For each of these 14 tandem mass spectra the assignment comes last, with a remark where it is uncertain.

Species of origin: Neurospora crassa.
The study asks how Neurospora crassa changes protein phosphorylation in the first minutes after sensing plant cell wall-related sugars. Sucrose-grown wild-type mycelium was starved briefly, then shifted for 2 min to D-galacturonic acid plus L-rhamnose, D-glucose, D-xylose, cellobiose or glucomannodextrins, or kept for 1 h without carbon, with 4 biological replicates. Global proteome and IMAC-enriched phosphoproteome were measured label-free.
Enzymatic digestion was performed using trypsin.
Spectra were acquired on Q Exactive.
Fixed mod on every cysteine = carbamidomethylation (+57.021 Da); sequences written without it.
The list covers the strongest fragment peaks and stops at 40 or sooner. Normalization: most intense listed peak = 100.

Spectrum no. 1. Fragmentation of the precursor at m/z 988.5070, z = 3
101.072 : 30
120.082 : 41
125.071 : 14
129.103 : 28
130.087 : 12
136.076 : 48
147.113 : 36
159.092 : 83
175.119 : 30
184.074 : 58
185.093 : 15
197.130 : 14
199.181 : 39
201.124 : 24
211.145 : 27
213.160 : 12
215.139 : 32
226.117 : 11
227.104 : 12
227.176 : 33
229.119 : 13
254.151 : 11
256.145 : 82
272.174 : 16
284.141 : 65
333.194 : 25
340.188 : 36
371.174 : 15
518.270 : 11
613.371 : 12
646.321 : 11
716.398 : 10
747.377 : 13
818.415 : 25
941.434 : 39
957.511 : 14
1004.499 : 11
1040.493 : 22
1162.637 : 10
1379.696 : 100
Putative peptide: ELDLVENVVIGTMISNETWATQNAWK at M+2
Reliability: 0.65
Lower-ranked matches: ELDLVEN(+0.98)VVIGTMISNETWATQNAWK at M+1, 0.10; ELDLVENVVIGTMISN(+0.98)ETWATQNAWK at M+1, 0.05
What each peak is under the best match: [(101.072, "Q immonium"), (129.103, "y1-H2O"), (130.087, "y1-NH3"), (147.113, "y1"), (159.092, "W immonium"), (215.139, "a2"), (333.194, "y2"), (518.270, "y4"), (646.321, "y5"), (747.377, "y6"), (818.415, "y7"), (1004.499, "y8")]

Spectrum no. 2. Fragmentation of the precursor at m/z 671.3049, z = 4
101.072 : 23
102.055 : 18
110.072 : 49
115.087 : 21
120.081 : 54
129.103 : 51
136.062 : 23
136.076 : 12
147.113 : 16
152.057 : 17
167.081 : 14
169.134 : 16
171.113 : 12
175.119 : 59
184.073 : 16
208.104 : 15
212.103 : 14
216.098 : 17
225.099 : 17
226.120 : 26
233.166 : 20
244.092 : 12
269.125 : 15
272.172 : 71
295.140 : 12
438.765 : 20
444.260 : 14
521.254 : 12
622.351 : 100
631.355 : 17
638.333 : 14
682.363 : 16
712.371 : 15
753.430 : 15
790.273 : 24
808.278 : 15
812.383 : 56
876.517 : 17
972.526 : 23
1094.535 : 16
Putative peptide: HT(+79.97)SLSDSPPVPNGAFGPQPGHQMSR at M+1
Reliability: 0.20
Lower-ranked matches: HTSLS(+79.97)DSPPVPNGAFGPQPGHQMSR at M+1, 0.10; HTS(+79.97)LSDSPPVPNGAFGPQPGHQMSR at M+1, 0.10; HTSLSDS(+79.97)PPVPNGAFGPQPGHQMSR at M+1, 0.10
What each peak is under the best match: [(101.072, "Q immonium"), (110.072, "H immonium"), (120.081, "F immonium"), (175.119, "y1"), (269.125, "internal PNG"), (521.254, "y4"), (790.273, "b7-H2O"), (808.278, "b7"), (812.383, "y7"), (1094.535, "y10")]

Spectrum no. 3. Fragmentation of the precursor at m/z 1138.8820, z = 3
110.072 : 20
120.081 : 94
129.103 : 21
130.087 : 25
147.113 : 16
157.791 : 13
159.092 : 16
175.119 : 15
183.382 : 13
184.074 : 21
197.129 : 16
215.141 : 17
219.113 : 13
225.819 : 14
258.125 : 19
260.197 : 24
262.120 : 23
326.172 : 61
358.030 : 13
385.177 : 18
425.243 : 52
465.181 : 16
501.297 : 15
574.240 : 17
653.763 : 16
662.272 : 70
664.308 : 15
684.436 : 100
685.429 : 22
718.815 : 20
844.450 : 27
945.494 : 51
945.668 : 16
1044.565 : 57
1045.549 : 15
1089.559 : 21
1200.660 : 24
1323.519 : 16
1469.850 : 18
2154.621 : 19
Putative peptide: WAMNASDSQFNALAGAVGGFMSGVVTCPLDVIK at M+1
Reliability: 0.90
Order not shown by the fragments: W1-A2, M3-A5, S6-A12, L13-S22, G23-V24, P28-V31
What each peak is: [(120.081, "F immonium"), (129.103, "y1-H2O"), (130.087, "y1-NH3"), (147.113, "y1"), (159.092, "W immonium"), (258.125, "b2"), (260.197, "y2"), (326.172, "internal PLD"), (574.240, "b5"), (684.436, "y6"), (844.450, "y7"), (945.494, "y8"), (1044.565, "y9"), (1200.660, "y11"), (1323.519, "b12")]

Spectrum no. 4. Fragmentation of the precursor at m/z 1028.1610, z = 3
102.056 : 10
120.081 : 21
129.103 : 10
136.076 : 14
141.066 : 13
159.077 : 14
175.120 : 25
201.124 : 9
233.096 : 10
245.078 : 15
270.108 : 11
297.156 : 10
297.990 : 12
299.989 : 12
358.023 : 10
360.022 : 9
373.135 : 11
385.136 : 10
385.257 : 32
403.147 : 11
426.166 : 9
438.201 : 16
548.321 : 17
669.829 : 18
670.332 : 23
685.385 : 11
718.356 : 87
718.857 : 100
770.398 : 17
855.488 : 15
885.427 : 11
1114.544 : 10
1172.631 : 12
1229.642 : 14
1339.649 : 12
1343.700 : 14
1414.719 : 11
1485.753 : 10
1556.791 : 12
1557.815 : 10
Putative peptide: GTEDLDYFIGDEAVAAANGPGYGLHYPIR at M+1
Reliability: 0.90
Order not shown by the fragments: G1-T2, E3-D4, L5-V14, P20-Y22, G23-L24, P27-I28
What each peak is: [(102.056, "E immonium"), (120.081, "F immonium"), (136.076, "Y immonium"), (141.066, "b2-H2O"), (159.077, "b2"), (175.120, "y1"), (245.078, "internal ED"), (270.108, "b3-H2O"), (373.135, "internal GDEA"), (385.136, "b4-H2O"), (385.257, "y3"), (403.147, "b4"), (426.166, "internal DYF"), (548.321, "y4"), (685.385, "y5"), (770.398, "y15-NH3++"), (855.488, "y7"), (1172.631, "y10"), (1229.642, "y11"), (1343.700, "y12"), (1414.719, "y13"), (1485.753, "y14"), (1556.791, "y15")]

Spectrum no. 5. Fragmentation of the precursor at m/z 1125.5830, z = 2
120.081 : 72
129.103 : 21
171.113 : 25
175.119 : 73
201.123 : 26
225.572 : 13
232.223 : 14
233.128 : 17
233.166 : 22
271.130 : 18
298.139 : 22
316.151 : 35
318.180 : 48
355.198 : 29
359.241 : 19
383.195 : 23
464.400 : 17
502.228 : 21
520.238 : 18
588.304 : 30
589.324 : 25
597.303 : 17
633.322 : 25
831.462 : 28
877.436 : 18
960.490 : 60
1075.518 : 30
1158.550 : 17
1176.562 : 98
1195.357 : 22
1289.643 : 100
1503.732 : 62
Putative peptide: SDLFGLLDVLTDEELTELAR at M+1
Reliability: 0.99
Order not shown by the fragments: S1-L3, F4-G5, D8-V9, E14-L15, T16-E17, L18-A19
What each peak is: [(120.081, "F immonium"), (171.113, "internal GL"), (175.119, "y1"), (298.139, "b3-H2O"), (316.151, "b3"), (318.180, "internal LFG"), (359.241, "y3"), (502.228, "b5-H2O"), (520.238, "b5"), (589.324, "y5"), (633.322, "b6"), (831.462, "y7"), (960.490, "b9"), (1075.518, "y9"), (1158.550, "y10-H2O"), (1176.562, "y10"), (1289.643, "b12"), (1503.732, "y13")]

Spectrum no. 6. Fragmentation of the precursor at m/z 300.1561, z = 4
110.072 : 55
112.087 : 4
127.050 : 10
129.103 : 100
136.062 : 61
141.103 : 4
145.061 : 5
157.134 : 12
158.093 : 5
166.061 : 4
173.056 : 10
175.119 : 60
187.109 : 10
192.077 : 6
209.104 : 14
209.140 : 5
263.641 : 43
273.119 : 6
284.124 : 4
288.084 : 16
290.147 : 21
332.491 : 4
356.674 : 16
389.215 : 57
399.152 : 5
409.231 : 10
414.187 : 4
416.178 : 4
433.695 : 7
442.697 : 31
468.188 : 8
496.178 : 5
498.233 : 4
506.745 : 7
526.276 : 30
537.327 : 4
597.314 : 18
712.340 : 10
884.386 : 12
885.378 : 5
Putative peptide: ALKGDDAHVDR at M+1
Reliability: 0.99
Order not shown by the fragments: A1-L2
What each peak is: [(110.072, "H immonium"), (112.087, "R-NH3 immonium"), (145.061, "internal GD-CO"), (157.134, "a2"), (158.093, "y1-NH3"), (173.056, "internal GD"), (175.119, "y1"), (209.104, "internal AH"), (263.641, "y4++"), (273.119, "y2-NH3"), (288.084, "internal GDD"), (290.147, "y2"), (356.674, "y6++"), (389.215, "y3"), (414.187, "y7++"), (416.178, "internal KGDD"), (433.695, "y8-H2O++"), (442.697, "y8++"), (498.233, "y9-NH3++"), (506.745, "y9++"), (526.276, "y4"), (597.314, "y5"), (712.340, "y6"), (884.386, "y8")]

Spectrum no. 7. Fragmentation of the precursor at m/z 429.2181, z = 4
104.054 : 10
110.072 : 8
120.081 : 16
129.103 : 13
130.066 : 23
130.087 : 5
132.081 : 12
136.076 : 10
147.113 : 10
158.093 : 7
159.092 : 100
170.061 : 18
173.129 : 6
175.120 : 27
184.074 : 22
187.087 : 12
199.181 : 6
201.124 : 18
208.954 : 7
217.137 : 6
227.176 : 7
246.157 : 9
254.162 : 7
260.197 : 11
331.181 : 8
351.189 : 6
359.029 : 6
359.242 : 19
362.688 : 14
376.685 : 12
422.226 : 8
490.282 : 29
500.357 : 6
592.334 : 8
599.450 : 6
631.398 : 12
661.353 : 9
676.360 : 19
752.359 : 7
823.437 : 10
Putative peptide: GRHAIGCVWWMLAR at M+1
Reliability: 0.99
Order not shown by the fragments: G1-H3, I5-G6, V8-W9
What each peak is: [(104.054, "M immonium"), (110.072, "H immonium"), (158.093, "y1-NH3"), (159.092, "W immonium"), (175.120, "y1"), (246.157, "y2"), (351.189, "b3"), (359.242, "y3"), (376.685, "b7++"), (422.226, "b4"), (490.282, "y4"), (592.334, "b6"), (676.360, "y5"), (752.359, "b7")]

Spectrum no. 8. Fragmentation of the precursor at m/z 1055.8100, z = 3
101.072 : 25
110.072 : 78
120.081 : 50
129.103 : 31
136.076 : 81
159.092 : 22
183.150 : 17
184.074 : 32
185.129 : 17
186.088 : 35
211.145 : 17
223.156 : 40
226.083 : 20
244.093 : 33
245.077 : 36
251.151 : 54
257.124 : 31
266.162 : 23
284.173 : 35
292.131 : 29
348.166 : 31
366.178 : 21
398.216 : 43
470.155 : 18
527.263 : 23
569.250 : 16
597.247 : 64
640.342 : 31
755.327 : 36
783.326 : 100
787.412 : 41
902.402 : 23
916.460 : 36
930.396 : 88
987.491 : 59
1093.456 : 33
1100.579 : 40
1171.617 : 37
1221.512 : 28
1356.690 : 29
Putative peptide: HLDCAWFYQNEDEVGQALAEFLENHK at M+2
Reliability: 0.75
Lower-ranked matches: HLDCAWFYQN(+0.98)EDEVGQALAEFLENHK at M+1, 0.25
What each peak is under the best match: [(101.072, "Q immonium"), (110.072, "H immonium"), (120.081, "F immonium"), (129.103, "y1-H2O"), (136.076, "Y immonium"), (159.092, "W immonium"), (185.129, "internal AL"), (186.088, "internal GQ"), (223.156, "a2"), (226.083, "internal NE-H2O"), (244.093, "internal NE"), (245.077, "internal ED"), (251.151, "b2"), (257.124, "internal GQA"), (266.162, "y2-H2O"), (284.173, "y2"), (292.131, "internal YQ"), (348.166, "b3-H2O"), (366.178, "b3"), (398.216, "y3"), (527.263, "y4"), (569.250, "a5"), (597.247, "b5"), (640.342, "y5"), (755.327, "a6"), (783.326, "b6"), (787.412, "y6"), (902.402, "a7"), (916.460, "y7"), (930.396, "b7"), (987.491, "y8"), (1093.456, "b8"), (1100.579, "y9"), (1171.617, "y10"), (1221.512, "b9"), (1356.690, "y12")]

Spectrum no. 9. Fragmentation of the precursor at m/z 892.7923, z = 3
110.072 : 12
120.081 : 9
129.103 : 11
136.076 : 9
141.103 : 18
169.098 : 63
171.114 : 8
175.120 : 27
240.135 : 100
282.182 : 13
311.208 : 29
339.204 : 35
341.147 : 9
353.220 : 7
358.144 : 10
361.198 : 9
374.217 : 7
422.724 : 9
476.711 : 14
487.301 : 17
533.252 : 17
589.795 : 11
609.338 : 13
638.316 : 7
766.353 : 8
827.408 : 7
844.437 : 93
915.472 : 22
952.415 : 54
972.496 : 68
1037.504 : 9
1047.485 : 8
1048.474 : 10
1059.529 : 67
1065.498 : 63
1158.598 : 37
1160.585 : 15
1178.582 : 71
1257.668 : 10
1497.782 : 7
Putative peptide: HIQNGSEEGILPAAVVSGAPMELQAR at M+2
Reliability: 0.99
Order not shown by the fragments: H1-E7, E8-G9, P20-E22, Q24-A25
What each peak is: [(110.072, "H immonium"), (141.103, "internal PA-CO"), (169.098, "internal PA"), (171.114, "internal GI"), (175.120, "y1"), (240.135, "internal PAA"), (282.182, "internal LPA"), (339.204, "internal PAAV"), (353.220, "internal LPAA"), (358.144, "internal PME"), (361.198, "b3-H2O"), (374.217, "y3"), (422.724, "y7++"), (476.711, "b9++"), (487.301, "y4"), (533.252, "b10++"), (589.795, "b11++"), (638.316, "b12++"), (766.353, "b7"), (827.408, "y7-NH3"), (844.437, "y7"), (915.472, "y8"), (952.415, "b9"), (972.496, "y9"), (1037.504, "a10"), (1047.485, "b10-H2O"), (1048.474, "b10-NH3"), (1059.529, "y10"), (1065.498, "b10"), (1158.598, "y11"), (1160.585, "b11-H2O"), (1178.582, "b11"), (1257.668, "y12")]

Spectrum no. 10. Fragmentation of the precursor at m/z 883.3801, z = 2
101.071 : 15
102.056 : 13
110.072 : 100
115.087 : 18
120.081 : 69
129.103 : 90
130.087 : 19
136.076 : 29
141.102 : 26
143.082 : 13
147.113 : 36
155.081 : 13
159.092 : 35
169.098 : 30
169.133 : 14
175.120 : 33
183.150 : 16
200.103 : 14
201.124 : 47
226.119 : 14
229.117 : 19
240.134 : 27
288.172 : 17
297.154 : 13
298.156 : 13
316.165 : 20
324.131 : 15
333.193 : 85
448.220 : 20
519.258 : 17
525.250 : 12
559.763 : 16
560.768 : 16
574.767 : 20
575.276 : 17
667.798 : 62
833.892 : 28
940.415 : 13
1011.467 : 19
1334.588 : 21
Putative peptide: S(+79.97)ESHDRVFAHADWK at M+1
Reliability: 0.50
Lower-ranked matches: SES(+79.97)HDRVFAHADWK at M+1, 0.40
What each peak is under the best match: [(102.056, "E immonium"), (110.072, "H immonium"), (120.081, "F immonium"), (129.103, "y1-H2O"), (130.087, "y1-NH3"), (147.113, "y1"), (159.092, "W immonium"), (316.165, "y2-NH3"), (324.131, "internal HAD"), (333.193, "y2"), (448.220, "y3"), (519.258, "y4"), (574.767, "b10-H3PO4++"), (667.798, "b12-H3PO4++"), (833.892, "p-H3PO4++"), (940.415, "b8-H3PO4"), (1011.467, "b9-H3PO4"), (1334.588, "b12-H3PO4")]

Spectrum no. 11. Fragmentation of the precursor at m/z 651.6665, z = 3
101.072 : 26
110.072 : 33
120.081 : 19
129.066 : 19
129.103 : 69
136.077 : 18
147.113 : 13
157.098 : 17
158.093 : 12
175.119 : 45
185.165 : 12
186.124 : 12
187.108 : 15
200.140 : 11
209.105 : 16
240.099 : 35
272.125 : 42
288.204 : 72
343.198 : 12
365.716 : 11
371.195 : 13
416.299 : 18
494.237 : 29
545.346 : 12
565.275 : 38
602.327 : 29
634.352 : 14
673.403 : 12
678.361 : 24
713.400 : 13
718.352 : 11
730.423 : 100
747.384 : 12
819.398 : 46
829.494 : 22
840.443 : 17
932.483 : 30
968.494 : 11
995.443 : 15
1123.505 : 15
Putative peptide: no peptide assigned

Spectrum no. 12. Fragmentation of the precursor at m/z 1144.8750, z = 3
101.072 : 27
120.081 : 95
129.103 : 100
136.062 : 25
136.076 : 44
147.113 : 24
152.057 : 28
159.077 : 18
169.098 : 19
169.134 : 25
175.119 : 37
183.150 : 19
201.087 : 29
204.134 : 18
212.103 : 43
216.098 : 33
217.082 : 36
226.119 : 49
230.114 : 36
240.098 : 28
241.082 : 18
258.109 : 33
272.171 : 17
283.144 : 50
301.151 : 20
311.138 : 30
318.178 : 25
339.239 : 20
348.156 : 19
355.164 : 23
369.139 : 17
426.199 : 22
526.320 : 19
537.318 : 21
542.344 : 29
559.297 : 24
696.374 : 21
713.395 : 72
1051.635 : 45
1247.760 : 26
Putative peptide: ASATDSANESESAAAKPQEAST(+79.97)PVPIKPQAVNGK at M+1
Reliability: 0.20
Lower-ranked matches: ASATDSANESESAAAKPQEAS(+79.97)TPVPIKPQAVNGK at M+1, 0.10; ASATDS(+79.97)ANESESAAAKPQEASTPVPIKPQAVNGK at M+1, 0.10; ASAT(+79.97)DSAN(+0.98)ESESAAAKPQEASTPVPIKPQAVNGK, 0.05
What each peak is under the best match: [(101.072, "Q immonium"), (129.103, "y1-H2O"), (147.113, "y1"), (159.077, "b2"), (204.134, "y2"), (212.103, "b3-H2O"), (230.114, "b3"), (301.151, "y3-NH3"), (318.178, "y3"), (339.239, "internal PIK"), (355.164, "internal PQE"), (426.199, "internal PQEA"), (526.320, "y10++"), (696.374, "y7-NH3"), (713.395, "y7"), (1051.635, "y10"), (1247.760, "y12")]

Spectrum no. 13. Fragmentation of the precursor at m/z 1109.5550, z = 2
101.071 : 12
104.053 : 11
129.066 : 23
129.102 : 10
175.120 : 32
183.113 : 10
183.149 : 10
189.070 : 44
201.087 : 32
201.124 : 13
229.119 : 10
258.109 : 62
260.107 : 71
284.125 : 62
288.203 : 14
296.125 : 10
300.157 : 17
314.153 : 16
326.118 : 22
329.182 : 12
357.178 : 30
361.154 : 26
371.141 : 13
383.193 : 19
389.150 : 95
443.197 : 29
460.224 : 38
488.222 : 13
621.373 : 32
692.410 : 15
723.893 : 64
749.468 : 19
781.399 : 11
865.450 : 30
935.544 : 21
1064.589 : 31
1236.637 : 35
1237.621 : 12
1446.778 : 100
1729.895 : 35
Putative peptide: MGAEVPADPLGDEWKGYILR at M+1
Reliability: 0.99
Order not shown by the fragments: M1-G2, P6-A7, P9-L10, G11-D12, G16-I18
What each peak is: [(101.071, "internal GA-CO"), (104.053, "M immonium"), (129.066, "internal GA"), (175.120, "y1"), (189.070, "b2"), (201.087, "internal AE"), (201.124, "internal EV-CO"), (229.119, "internal EV"), (258.109, "internal GAE"), (260.107, "b3"), (284.125, "internal PAD"), (288.203, "y2"), (300.157, "internal AEV"), (357.178, "internal GAEV"), (361.154, "a4"), (371.141, "b4-H2O"), (383.193, "internal VPAD"), (389.150, "b4"), (460.224, "a5"), (488.222, "b5"), (621.373, "y5"), (723.893, "y12++"), (749.468, "y6"), (781.399, "y13++"), (865.450, "y15++"), (935.544, "y7"), (1064.589, "y8"), (1236.637, "y10"), (1446.778, "y12"), (1729.895, "y15")]

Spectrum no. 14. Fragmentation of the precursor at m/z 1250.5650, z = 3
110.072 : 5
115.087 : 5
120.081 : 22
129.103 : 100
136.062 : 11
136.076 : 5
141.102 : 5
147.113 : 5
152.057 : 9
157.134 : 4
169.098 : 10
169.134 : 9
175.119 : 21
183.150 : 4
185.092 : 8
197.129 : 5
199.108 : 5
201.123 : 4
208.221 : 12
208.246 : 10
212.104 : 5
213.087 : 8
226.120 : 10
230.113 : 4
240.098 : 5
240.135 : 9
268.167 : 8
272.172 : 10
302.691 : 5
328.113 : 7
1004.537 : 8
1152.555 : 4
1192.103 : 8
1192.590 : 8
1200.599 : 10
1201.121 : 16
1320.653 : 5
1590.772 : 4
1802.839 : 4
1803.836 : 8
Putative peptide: ALKPDS(+79.97)EDDAKPVAPDDTPDAEAAEDESTASGLALR at M+2
Reliability: 0.40
Lower-ranked matches: ALKPDSEDDAKPVAPDDT(+79.97)PDAEAAEDESTASGLALR at M+2, 0.20
What each peak is under the best match: [(157.134, "a2"), (175.119, "y1"), (197.129, "b4-NH3++"), (1004.537, "y10"), (1152.555, "b11-H3PO4"), (1590.772, "y16"), (1802.839, "y18"), (1803.836, "y18 isotope")]